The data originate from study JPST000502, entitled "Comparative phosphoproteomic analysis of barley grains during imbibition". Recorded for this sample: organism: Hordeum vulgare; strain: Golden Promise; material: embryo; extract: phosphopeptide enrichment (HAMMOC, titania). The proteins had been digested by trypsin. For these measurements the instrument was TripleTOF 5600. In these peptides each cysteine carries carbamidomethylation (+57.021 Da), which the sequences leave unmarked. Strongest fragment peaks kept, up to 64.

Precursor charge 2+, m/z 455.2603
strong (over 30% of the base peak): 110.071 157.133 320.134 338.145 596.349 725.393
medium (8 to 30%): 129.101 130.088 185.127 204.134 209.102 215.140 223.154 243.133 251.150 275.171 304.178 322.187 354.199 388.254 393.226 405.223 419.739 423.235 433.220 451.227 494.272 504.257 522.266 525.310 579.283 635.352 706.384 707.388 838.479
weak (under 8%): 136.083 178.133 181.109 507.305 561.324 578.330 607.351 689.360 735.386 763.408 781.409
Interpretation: ALEAHLAGK (99%)
Modified residues: none | Molecular formula: C40H68N12O12 | Monoisotopic mass: 908.5080 Da | Matched intensity: 88% | Order taken from the database: none
Matched peaks: y2 (204.134); y3 (275.171); y4 (388.254); y5 (525.310); y6 (596.349); y7 (725.393); y8 (838.479); y8^2+ (419.739); b2 (185.127); b5 (522.266); b6 (635.352); b7 (706.384); b8 (763.408); y1-18 (129.101); y1-17 (130.088); y7-18 (707.388); y7-18^2+ (354.199); b5-18 (504.257); a2 (157.133); a5 (494.272); a6 (607.351); int AH-28 (181.109); int AH (209.102); int LE-28 (215.140); int HL-28 (223.154); int LE (243.133); int HL (251.150); int EAH-18 (320.134); int AHL (322.187); int EAH (338.145); int AHLA (393.226); int LEAH (451.227); imm(H) (110.071)